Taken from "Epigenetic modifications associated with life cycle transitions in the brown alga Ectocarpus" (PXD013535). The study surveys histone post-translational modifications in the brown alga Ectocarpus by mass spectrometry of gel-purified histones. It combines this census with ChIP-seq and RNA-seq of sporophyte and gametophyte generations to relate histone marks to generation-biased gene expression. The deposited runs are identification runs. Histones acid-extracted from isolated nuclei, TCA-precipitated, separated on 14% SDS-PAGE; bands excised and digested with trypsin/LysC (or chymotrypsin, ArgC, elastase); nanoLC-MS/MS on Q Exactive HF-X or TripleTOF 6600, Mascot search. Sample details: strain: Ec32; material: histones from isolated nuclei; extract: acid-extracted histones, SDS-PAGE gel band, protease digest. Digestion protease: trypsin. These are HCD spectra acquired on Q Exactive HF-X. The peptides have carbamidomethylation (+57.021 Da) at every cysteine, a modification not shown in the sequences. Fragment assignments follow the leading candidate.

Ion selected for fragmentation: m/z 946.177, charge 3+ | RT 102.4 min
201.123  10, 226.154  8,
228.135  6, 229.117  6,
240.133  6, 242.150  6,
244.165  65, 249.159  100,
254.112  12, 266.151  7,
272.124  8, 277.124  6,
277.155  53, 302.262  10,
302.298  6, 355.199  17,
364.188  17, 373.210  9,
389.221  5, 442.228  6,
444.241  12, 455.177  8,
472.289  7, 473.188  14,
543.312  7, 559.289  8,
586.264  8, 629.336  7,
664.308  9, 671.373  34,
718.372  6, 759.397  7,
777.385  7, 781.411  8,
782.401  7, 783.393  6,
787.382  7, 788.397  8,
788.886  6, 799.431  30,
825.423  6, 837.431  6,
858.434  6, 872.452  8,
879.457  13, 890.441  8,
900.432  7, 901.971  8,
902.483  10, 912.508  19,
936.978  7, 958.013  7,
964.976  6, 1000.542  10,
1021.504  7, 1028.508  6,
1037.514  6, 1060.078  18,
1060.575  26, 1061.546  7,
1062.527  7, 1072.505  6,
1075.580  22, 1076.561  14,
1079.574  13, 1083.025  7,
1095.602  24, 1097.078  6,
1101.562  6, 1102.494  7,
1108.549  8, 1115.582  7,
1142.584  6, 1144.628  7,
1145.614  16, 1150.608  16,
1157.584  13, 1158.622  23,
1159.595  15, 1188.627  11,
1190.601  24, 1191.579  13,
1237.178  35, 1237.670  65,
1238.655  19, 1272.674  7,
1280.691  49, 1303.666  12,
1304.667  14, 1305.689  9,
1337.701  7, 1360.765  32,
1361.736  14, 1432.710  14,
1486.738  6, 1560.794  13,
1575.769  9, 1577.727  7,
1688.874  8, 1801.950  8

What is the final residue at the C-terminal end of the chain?
Lysine, i.e. K.

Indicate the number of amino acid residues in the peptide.
Number of residues: 26.

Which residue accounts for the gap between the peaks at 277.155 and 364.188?
The gap equals 87.033 and corresponds to serine (S), which has a residue mass of 87.032.

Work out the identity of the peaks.
244.165 is y2; 373.210 is y3; 444.241 is y4; 543.312 is y5; 671.373 is y7; 799.431 is y8; 912.508 is y9; 1075.580 is y10; 1190.601 is y11; 1303.666 is y12; 1432.710 is y13; 1688.874 is y15; 1801.950 is y16; 958.013 is y17++; 1060.078 is y19++; 1095.602 is y20++; 1188.627 is y22++; 1237.178 is y23++; 1280.691 is y24++; 277.155 is b2; 364.188 is b3; 718.372 is b7; 226.154 is y2-H2O; 355.199 is y3-H2O; 781.411 is y8-H2O; 782.401 is y8-NH3; 629.336 is b6-H2O; 872.452 is b16-H2O++; 249.159 is a2; 201.123 is int. LS; 228.135 is int. VAG; 229.117 is int. LD; 242.150 is int. LQ; 254.112 is int. SPS-H2O; 272.124 is int. SPS; 559.289 is int. PSVAGF; 1060.575 is y19++ isotope; 1237.670 is y23++ isotope; 1304.667 is y12 isotope

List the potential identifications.
#1 YLSPSVAGFLLQKELDYLQGAVAEPK | confident, 99%